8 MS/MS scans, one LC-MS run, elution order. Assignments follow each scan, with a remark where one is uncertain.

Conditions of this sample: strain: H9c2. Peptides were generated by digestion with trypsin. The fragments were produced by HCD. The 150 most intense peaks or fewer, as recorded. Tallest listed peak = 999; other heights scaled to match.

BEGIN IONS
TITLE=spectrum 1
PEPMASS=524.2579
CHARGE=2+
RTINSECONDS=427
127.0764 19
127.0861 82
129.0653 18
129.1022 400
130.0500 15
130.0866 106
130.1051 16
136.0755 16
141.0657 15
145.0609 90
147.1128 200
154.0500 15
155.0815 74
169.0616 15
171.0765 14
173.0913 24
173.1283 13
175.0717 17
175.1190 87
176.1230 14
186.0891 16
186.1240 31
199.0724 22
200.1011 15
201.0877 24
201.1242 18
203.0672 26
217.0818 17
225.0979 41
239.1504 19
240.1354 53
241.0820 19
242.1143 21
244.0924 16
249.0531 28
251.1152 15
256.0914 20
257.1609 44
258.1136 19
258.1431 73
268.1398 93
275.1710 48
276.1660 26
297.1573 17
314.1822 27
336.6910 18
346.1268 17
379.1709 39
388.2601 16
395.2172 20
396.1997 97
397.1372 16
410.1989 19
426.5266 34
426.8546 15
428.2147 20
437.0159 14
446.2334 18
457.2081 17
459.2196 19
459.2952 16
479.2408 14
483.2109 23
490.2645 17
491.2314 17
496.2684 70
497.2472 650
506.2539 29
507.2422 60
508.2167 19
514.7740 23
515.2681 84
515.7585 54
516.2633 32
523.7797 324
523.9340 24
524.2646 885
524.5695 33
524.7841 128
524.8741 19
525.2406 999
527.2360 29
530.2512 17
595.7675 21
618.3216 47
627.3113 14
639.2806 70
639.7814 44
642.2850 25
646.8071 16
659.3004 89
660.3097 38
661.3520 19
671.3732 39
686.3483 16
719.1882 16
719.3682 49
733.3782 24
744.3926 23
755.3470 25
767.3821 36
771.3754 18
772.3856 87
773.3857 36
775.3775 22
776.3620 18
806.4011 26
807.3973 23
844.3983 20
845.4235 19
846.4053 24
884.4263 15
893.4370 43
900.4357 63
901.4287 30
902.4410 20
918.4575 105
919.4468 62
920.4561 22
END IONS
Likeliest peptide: GPSSTGASGQAK
ID confidence: 75%
Alternatives: GPSSTGASGAQK, 5%; none of these, 20%
Observed mass: 1046.501 Da
Matched peaks, taking the likeliest candidate: 127.0861 a2; 129.1022 y1-H2O; 130.0866 y1-NH3; 130.1051 y1-H2O isotope; 147.1128 y1; 155.0815 b2; 201.1242 y2-NH3; 242.1143 b3; 490.2645 y5; 618.3216 y7; 719.3682 y8; 806.4011 y9; 807.3973 y9 isotope; 893.4370 y10

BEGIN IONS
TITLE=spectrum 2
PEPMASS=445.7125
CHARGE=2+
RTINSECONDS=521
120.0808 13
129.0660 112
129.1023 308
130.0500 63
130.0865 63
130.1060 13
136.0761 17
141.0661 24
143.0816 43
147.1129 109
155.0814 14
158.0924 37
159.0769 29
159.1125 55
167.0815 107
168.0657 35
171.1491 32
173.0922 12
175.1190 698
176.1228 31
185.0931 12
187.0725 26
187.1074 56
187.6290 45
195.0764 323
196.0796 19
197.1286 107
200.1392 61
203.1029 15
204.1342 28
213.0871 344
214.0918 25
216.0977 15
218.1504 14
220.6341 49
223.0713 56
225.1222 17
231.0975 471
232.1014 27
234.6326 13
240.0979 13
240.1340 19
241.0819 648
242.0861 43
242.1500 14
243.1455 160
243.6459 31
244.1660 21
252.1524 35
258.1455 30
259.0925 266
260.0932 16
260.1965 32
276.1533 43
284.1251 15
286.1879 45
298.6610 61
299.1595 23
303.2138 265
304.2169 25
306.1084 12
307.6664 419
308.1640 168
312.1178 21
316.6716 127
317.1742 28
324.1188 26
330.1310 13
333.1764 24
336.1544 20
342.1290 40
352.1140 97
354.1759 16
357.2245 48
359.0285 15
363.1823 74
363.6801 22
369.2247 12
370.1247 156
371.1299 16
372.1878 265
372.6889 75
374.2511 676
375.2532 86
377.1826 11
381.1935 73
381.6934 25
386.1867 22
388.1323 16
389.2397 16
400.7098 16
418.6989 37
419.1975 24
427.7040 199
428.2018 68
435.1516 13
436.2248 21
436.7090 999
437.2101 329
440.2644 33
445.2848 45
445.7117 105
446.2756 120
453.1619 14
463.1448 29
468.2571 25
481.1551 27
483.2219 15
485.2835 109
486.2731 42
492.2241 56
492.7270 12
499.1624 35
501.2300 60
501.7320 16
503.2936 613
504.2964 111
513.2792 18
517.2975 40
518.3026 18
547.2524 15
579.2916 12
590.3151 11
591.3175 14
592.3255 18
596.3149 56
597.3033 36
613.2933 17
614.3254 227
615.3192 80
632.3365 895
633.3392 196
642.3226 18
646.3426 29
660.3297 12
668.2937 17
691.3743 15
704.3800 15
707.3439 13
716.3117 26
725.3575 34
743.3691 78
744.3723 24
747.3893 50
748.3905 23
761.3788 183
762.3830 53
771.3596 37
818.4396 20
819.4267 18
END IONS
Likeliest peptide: EEEEAKR
ID confidence: 95%
Alternatives: -
Modified residues: none
Monoisotopic mass: 889.4141 Da
Matched intensity: 66%
Observed mass: 889.410 Da
Matched peaks: 158.0924 y1-NH3; 175.1190 y1; 176.1228 y1 isotope; 200.1392 internal-AK; 231.0975 a2; 232.1014 a2 isotope; 241.0819 b2-H2O; 242.0861 b2-H2O isotope; 243.1455 y4-H2O++; 243.6459 y4-H2O++ isotope; 252.1524 y4++; 259.0925 b2; 260.0932 b2 isotope; 286.1879 y2-NH3; 303.2138 y2; 304.2169 y2 isotope; 307.6664 y5-H2O++; 312.1178 internal-EEA-H2O; 316.6716 y5++; 317.1742 y5++ isotope; 330.1310 internal-EEA; 357.2245 y3-NH3; 370.1247 b3-H2O; 371.1299 b3-H2O isotope; 372.1878 y6-H2O++; 372.6889 y6-H2O++ isotope; 374.2511 y3; 375.2532 y3 isotope; 381.1935 y6++; 381.6934 y6++ isotope; 388.1323 b3; 436.7090 parent-H2O++; 437.2101 parent-H2O++ isotope; 445.7117 parent++; 485.2835 y4-H2O; 499.1624 b4-H2O; 503.2936 y4; 504.2964 y4 isotope; 614.3254 y5-H2O; 632.3365 y5; 633.3392 y5 isotope; 716.3117 b6; 743.3691 y6-H2O; 744.3723 y6-H2O isotope; 761.3788 y6; 762.3830 y6 isotope

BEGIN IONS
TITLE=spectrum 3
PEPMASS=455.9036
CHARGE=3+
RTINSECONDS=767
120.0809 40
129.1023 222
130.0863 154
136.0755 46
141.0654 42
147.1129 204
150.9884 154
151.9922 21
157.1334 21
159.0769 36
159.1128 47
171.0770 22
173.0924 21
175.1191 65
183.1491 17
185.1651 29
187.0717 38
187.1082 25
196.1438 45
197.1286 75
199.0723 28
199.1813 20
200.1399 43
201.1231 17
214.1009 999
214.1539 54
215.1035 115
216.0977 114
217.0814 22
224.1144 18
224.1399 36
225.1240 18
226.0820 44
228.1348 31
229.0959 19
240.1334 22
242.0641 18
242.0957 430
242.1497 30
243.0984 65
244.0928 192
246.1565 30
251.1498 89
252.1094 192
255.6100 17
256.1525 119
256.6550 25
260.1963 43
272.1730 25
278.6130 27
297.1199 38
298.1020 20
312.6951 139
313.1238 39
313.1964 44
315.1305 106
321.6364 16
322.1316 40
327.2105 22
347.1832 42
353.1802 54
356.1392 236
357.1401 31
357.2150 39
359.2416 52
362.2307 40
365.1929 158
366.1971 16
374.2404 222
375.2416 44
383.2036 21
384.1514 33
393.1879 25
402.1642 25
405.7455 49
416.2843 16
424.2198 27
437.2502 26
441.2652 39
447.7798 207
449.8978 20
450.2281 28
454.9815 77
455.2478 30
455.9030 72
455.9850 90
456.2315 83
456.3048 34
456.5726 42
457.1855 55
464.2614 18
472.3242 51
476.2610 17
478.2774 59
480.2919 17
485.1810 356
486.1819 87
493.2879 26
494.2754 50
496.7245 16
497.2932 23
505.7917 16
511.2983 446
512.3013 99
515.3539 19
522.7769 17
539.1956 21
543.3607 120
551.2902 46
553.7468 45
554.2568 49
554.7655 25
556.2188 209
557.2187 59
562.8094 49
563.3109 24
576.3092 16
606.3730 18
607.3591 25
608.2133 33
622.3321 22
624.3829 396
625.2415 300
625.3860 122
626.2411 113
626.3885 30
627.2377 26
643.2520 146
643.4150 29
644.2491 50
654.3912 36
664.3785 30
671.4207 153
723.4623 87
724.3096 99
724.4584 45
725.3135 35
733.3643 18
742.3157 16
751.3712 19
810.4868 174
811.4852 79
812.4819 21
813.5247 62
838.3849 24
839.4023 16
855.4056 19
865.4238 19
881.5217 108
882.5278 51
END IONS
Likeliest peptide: unassigned
Observed mass: 1364.689 Da

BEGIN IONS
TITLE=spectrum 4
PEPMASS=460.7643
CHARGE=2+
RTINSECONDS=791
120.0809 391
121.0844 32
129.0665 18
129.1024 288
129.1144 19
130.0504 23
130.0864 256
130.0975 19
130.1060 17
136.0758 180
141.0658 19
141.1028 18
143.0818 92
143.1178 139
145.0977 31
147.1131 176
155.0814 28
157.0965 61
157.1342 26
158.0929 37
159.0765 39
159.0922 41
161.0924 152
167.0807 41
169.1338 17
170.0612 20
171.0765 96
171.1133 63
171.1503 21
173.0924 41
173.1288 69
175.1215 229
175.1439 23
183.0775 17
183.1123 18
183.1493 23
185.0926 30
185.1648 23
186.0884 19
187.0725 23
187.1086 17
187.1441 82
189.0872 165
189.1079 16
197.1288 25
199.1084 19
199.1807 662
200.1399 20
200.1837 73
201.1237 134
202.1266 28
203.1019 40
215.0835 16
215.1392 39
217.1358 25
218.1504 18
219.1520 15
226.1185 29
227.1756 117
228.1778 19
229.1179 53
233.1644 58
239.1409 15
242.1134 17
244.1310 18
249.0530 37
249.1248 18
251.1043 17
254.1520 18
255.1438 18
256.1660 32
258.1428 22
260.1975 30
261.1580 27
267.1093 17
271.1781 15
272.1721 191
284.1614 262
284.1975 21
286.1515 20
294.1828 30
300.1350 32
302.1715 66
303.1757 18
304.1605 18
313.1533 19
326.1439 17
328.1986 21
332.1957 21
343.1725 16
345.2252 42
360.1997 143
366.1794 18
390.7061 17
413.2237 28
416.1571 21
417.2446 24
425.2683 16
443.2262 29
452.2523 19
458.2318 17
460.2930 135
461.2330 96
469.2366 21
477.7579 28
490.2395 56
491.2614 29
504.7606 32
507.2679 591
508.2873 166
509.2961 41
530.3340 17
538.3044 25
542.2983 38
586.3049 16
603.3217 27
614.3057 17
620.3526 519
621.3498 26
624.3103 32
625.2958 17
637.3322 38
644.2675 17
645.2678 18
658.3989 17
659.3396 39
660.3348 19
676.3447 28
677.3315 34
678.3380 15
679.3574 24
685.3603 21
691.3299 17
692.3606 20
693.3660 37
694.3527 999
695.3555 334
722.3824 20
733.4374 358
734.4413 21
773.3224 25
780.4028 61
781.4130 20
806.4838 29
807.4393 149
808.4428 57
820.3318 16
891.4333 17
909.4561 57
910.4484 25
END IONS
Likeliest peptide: LIGEYGLR
ID confidence: 95%
Alternatives: -
Modified residues: none
Monoisotopic mass: 919.5127 Da
Matched intensity: 32%
Observed mass: 919.514 Da
Matched peaks: 129.1144 immonium R; 136.0758 immonium Y; 158.0929 y1-NH3; 175.1215 y1; 199.1807 a2; 200.1837 a2 isotope; 227.1756 b2; 228.1778 b2 isotope; 271.1781 y2-NH3; 284.1975 b3; 328.1986 y3-NH3; 345.2252 y3; 452.2523 parent-NH3++; 491.2614 y4-NH3; 508.2873 y4; 637.3322 y5; 676.3447 y6-H2O; 677.3315 y6-NH3; 678.3380 y6-NH3 isotope; 694.3527 y6; 695.3555 y6 isotope; 807.4393 y7; 808.4428 y7 isotope

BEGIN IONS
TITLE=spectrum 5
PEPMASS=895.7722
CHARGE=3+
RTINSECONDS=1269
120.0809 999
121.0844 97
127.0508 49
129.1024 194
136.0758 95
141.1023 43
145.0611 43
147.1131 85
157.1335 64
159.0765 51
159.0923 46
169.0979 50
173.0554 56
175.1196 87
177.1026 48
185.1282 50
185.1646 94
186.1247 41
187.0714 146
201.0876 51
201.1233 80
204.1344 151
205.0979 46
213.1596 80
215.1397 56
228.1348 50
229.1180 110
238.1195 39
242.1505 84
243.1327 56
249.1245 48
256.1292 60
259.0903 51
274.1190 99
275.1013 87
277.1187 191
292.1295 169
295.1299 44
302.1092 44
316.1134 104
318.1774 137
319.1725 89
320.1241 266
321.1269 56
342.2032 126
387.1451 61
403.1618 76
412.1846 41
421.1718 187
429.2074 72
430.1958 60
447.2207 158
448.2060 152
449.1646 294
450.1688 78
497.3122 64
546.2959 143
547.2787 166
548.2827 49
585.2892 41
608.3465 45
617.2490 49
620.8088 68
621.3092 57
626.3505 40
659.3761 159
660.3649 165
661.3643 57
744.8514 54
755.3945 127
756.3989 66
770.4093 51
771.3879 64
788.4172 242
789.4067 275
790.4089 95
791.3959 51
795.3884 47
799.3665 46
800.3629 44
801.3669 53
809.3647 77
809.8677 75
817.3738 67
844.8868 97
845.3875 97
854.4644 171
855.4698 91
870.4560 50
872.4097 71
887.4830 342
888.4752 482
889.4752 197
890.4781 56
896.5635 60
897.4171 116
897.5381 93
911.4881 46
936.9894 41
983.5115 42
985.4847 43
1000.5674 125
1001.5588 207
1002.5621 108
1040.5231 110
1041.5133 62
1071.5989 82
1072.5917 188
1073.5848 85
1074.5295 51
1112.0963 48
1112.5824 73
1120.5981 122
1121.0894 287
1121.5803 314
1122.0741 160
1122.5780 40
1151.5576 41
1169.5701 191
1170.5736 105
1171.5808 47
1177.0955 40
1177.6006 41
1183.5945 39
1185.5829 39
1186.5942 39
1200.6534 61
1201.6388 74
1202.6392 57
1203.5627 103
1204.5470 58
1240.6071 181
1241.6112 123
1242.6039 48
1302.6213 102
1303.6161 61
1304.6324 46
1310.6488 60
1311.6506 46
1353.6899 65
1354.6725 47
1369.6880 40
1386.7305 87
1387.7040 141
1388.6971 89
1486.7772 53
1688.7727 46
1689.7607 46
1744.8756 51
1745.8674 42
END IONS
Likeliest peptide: not identified
Observed mass: 2684.295 Da

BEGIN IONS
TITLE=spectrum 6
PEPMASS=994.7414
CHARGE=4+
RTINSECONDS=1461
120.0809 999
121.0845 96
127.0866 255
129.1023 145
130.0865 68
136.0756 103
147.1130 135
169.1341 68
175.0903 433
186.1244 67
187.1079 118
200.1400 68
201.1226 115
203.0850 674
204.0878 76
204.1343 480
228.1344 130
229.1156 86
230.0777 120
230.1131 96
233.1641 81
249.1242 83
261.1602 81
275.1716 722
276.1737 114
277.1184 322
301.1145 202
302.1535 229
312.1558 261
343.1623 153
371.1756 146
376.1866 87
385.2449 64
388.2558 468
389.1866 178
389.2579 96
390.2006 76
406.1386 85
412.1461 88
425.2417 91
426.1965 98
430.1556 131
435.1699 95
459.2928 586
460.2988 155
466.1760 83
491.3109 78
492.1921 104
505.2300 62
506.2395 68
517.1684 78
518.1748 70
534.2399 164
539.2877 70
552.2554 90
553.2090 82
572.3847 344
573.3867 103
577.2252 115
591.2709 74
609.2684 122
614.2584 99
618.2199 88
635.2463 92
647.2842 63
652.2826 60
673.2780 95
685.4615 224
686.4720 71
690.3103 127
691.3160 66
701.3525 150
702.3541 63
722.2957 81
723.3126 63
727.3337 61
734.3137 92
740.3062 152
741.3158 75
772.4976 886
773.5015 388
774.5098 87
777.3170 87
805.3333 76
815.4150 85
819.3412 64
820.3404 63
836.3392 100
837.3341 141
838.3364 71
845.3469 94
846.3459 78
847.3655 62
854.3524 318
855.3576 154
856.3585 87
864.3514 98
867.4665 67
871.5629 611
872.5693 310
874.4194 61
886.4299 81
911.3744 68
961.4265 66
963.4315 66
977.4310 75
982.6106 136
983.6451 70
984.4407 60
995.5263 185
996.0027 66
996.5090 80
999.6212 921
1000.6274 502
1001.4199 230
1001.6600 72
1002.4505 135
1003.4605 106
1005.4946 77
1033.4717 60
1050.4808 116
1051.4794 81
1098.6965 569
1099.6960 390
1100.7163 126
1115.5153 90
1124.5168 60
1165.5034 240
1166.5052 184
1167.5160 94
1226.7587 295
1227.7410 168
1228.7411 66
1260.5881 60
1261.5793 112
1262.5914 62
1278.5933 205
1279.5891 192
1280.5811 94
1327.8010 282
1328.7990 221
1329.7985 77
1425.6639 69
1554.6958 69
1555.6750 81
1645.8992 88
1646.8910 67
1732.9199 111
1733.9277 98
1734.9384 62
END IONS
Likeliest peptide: AMVSYGMNPVDLFEANDLFESGNM[Oxidation]TQVQVSLLALAGK
ID confidence: 90%
Alternatives: -
Modified residues: oxidation on M24
Monoisotopic mass: 3974.9104 Da
Matched intensity: 77%
Observed mass: 3974.936 Da
Matched peaks: 120.0809 immonium F; 121.0845 immonium F isotope; 129.1023 y1-H2O; 130.0865 y1-NH3; 136.0756 immonium Y; 147.1130 y1; 175.0903 a2; 186.1244 y2-H2O; 187.1079 y2-NH3; 200.1400 internal-QV-CO; 201.1226 internal-SL; 203.0850 b2; 204.0878 b2 isotope; 204.1343 y2; 228.1344 internal-QV; 230.0777 internal-ND; 230.1131 internal-TQ; 233.1641 internal-LF-CO; 249.1242 internal-FE-CO; 261.1602 internal-LF; 275.1716 y3; 276.1737 y3 isotope; 277.1184 internal-FE; 301.1145 internal-AND; 302.1535 b3; 312.1558 internal-PVD; 343.1623 internal-NDL; 371.1756 b4-H2O; 376.1866 internal-DLF; 385.2449 internal-SLLA; 388.2558 y4; 389.1866 b4; 389.2579 y4 isotope; 390.2006 internal-LFE; 406.1386 internal-SGNM[Oxidation]; 425.2417 internal-PVDL; 426.1965 internal-NPVD; 430.1556 internal-EAND; 459.2928 y5; 460.2988 y5 isotope; 466.1760 internal-YGMN; 491.3109 y10-H2O++; 505.2300 internal-DLFE; 534.2399 b5-H2O; 552.2554 b5; 572.3847 y6; 573.3867 y6 isotope; 609.2684 b6; 685.4615 y7; 701.3525 internal-PVDLFE; 702.3541 internal-PVDLFE isotope; 722.2957 b7-H2O; 740.3062 b7; 741.3158 b7 isotope; 772.4976 y8; 773.5015 y8 isotope; 774.5098 y8 2nd isotope; 836.3392 b8-H2O; 837.3341 b8-NH3; 838.3364 b8-NH3 isotope; 854.3524 b8; 855.3576 b8 isotope; 856.3585 b8 2nd isotope; 871.5629 y9; 872.5693 y9 isotope; 999.6212 y10; 1000.6274 y10 isotope; 1050.4808 b10; 1051.4794 b10 isotope; 1098.6965 y11; 1099.6960 y11 isotope; 1165.5034 b11; 1166.5052 b11 isotope; 1167.5160 b11 2nd isotope; 1226.7587 y12; 1260.5881 b12-H2O; 1278.5933 b12; 1279.5891 b12 isotope; 1327.8010 y13; 1328.7990 y13 isotope; 1329.7985 y13 2nd isotope; 1425.6639 b13; 1554.6958 b14; 1645.8992 y16; 1646.8910 y16 isotope; 1732.9199 y17; 1733.9277 y17 isotope; 1734.9384 y17 2nd isotope

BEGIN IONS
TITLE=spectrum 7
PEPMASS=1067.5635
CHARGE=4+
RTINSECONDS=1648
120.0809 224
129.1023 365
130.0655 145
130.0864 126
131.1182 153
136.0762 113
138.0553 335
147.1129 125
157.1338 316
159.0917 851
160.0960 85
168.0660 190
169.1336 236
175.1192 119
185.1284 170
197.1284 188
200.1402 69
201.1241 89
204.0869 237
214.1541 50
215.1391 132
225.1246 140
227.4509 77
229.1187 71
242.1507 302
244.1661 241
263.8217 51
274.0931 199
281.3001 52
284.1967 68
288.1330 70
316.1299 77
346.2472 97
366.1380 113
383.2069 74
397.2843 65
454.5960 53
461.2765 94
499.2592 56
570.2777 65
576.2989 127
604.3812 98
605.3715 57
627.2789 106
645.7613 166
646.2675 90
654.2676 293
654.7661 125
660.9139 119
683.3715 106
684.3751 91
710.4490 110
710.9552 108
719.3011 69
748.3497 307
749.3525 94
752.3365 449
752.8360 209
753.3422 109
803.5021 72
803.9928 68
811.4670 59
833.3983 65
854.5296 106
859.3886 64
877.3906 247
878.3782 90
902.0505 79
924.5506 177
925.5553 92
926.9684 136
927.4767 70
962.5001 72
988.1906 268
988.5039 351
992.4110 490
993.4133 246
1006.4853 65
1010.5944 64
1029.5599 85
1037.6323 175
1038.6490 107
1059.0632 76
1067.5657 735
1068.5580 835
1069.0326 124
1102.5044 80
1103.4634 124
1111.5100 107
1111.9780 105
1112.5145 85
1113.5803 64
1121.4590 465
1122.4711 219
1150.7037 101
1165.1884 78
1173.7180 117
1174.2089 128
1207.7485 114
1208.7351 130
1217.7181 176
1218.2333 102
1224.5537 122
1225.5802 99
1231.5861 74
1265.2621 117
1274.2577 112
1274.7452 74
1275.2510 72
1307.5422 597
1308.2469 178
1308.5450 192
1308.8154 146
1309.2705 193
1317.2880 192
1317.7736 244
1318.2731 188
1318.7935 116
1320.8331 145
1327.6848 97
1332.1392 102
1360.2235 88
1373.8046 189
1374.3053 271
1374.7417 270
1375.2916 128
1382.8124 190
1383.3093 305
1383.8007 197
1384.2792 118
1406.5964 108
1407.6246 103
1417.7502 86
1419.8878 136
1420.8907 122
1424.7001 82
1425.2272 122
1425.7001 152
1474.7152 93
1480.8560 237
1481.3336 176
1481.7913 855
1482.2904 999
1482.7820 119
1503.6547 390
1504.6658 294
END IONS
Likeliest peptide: AIVDGNLKLILGLVWTLILHYSISMPVWEDEGDDDAKK
ID confidence: 99%
Alternatives: -
Modified residues: none
Monoisotopic mass: 4266.2286 Da
Matched intensity: 56%
Observed mass: 4266.225 Da
Matched peaks: 129.1023 y1-H2O; 130.0864 y1-NH3; 136.0762 immonium Y; 147.1129 y1; 157.1338 a2; 159.0917 immonium W; 160.0960 immonium W isotope; 169.1336 internal-PV-CO; 185.1284 b2; 197.1284 internal-PV; 200.1402 internal-AK; 201.1241 internal-SI; 215.1391 internal-TL; 284.1967 b3; 288.1330 internal-WT; 316.1299 internal-WE; 346.2472 y3; 383.2069 internal-PVW; 397.2843 internal-LILG; 461.2765 y4; 570.2777 b6; 576.2989 y5; 604.3812 b12++; 627.2789 internal-PVWED; 645.7613 y11-NH3++; 646.2675 y11-NH3++ isotope; 654.2676 y11++; 654.7661 y11++ isotope; 660.9139 b13++; 683.3715 b7; 684.3751 b7 isotope; 710.4490 b14++; 710.9552 b14++ isotope; 748.3497 y7; 749.3525 y7 isotope; 752.3365 y13++; 752.8360 y13++ isotope; 753.3422 y13++ 2nd isotope; 803.5021 b15++; 811.4670 b8; 859.3886 y8-H2O; 877.3906 y8; 902.0505 b17-NH3++; 924.5506 b9; 925.5553 b9 isotope; 992.4110 y9; 993.4133 y9 isotope; 1037.6323 b10; 1067.5657 parent++++; 1102.5044 y19-H2O++; 1103.4634 y10-H2O; 1111.5100 y19++; 1121.4590 y10; 1122.4711 y10 isotope; 1150.7037 b11; 1165.1884 b21-NH3++; 1173.7180 b21++; 1207.7485 b12; 1224.5537 y21++; 1265.2621 b23-NH3++; 1307.5422 y11; 1308.2469 b24-H2O++; 1308.5450 y11 isotope; 1317.2880 b24++; 1320.8331 b13; 1373.8046 b25-H2O++; 1374.3053 b25-H2O++ isotope; 1382.8124 b25++; 1383.3093 b25++ isotope; 1383.8007 b25++ 2nd isotope; 1406.5964 y12; 1419.8878 b14; 1420.8907 b14 isotope; 1424.7001 y24++; 1480.8560 b27++; 1503.6547 y13; 1504.6658 y13 isotope

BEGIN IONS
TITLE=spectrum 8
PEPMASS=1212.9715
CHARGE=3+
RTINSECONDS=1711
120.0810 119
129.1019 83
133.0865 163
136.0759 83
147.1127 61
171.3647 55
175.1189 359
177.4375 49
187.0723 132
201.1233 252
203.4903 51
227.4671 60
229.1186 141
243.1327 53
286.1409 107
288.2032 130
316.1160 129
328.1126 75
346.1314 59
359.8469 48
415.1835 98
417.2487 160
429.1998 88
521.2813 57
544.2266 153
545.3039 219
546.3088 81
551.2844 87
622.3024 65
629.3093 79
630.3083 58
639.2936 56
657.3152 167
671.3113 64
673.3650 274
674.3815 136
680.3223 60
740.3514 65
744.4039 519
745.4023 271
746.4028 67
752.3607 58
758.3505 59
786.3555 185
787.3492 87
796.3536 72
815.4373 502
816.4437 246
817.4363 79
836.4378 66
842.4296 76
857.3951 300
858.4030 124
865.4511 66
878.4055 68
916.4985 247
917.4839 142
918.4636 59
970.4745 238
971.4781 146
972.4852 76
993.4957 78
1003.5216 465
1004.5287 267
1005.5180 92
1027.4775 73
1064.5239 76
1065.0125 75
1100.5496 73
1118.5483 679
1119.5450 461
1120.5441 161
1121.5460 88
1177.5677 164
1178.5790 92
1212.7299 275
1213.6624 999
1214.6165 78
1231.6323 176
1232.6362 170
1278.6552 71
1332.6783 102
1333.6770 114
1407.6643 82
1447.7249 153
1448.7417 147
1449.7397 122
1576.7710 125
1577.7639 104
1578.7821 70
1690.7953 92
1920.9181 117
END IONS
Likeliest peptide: no confident match
Observed mass: 3635.893 Da